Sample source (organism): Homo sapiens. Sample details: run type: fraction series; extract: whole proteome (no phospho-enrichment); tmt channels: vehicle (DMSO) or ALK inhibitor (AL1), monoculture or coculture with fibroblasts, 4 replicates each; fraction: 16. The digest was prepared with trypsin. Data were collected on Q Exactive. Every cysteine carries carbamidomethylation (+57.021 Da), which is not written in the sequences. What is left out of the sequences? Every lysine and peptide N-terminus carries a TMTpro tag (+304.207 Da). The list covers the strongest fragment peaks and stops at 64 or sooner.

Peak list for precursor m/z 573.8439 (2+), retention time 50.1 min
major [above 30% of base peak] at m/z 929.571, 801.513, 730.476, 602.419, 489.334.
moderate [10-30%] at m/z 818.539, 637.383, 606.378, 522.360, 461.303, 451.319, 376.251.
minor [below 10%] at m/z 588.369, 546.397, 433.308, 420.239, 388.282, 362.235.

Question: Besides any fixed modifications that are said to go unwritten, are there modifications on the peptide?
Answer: No reportable modification.

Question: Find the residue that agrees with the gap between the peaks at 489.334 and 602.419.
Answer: Spacing 113.085 -> leucine or isoleucine (L/I), residue mass 113.084.

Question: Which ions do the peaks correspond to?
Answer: b1 at 376.251 | b2 at 489.334 | b3 at 602.419 | b4 at 730.476 | b5 at 801.513 | b6 at 929.571

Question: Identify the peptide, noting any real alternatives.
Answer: ALLQAQQA (confident)